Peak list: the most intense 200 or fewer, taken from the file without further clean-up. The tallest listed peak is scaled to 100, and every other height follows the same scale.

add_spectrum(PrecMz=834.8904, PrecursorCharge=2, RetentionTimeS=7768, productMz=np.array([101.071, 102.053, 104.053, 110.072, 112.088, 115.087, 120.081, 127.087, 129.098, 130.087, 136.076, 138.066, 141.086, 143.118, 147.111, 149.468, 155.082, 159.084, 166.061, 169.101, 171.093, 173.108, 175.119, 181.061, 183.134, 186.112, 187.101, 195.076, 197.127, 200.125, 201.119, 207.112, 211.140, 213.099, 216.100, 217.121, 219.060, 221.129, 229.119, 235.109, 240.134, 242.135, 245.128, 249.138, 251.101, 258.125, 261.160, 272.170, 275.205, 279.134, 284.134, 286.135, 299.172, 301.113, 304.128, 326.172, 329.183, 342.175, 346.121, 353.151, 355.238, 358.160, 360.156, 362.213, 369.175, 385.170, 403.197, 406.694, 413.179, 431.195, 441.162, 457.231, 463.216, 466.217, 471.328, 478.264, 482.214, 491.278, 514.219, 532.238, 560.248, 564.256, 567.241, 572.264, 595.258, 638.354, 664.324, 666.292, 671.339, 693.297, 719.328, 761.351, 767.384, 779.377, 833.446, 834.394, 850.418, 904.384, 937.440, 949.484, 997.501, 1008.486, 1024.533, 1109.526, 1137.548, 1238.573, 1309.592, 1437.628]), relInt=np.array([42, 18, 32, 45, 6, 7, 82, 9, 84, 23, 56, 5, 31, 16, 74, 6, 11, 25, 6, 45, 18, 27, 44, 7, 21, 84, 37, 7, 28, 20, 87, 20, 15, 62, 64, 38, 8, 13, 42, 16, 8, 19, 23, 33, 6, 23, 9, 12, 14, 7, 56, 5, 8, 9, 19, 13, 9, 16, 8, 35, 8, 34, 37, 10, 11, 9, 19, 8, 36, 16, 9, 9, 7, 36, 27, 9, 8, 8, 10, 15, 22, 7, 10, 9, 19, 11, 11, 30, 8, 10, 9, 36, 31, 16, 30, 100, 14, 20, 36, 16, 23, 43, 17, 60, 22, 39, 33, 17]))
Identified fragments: 147.111 y_1 | 466.217 y_4 | 595.258 y_5 | 666.292 y_6 | 779.377 y_7 | 850.418 y_8 | 937.440 y_9 | 1008.486 y_10 | 1109.526 y_11 | 1238.573 y_12 | 1309.592 y_13 | 761.351 y_15^2 | 245.128 b_2 | 360.156 b_3 | 431.195 b_4 | 130.087 y_1-17 | 413.179 b_4-18 | 403.197 a_4 | 120.081 F immonium
Rank 1: FPDAETASAIAELGC[Methylthio]K
Confidence in the match: fairly high
Elemental formula: C71H113N17O25S2 | Calculated monoisotopic mass: 1667.7535 Da | Intensity explained: 26% | Cleavages seen: 13 of 15 | Protein match: Putative glutamine amidotransferase like class 1 domain containing 3A-like1 (GATD3AL1, A0A8V0X8X3) | Residues the ladder does not order: L13-C15

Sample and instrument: Source species: Gallus gallus. Sample conditions: strain: specific-pathogen-free White Leghorn; material: spleen; time: 4 days post-infection. The proteins had been digested by trypsin. Data were collected on Q Exactive.